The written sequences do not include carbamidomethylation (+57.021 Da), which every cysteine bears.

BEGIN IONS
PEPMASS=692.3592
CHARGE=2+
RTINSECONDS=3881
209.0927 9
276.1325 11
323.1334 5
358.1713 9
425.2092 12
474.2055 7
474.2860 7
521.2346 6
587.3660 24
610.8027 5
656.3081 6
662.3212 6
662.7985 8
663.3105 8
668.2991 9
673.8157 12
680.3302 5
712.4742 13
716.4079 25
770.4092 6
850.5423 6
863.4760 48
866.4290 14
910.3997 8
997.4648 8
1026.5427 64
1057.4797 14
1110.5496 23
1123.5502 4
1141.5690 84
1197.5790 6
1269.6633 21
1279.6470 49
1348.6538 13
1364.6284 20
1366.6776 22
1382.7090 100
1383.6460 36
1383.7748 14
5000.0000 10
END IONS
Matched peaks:
mz,ion
358.1713,b3
474.2860,y3
521.2346,b4
587.3660,y4
668.2991,b5
716.4079,y5
863.4760,y6
1026.5427,y7
1123.5502,y8-H2O
1141.5690,y8
1269.6633,y9
ID: NKDYFELWIR, confident, 99%
PTMs: none
Chemical formula: C66H94N16O17
Calculated mass: 1382.6983 Da
Neutral mass: 1382.704 Da

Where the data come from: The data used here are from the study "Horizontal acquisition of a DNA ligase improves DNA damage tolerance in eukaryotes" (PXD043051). Biological source: Adineta vaga. The sample: material: whole animal soluble protein extract. For digestion, trypsin was used. Tandem mass spectra were obtained on timsTOF Pro.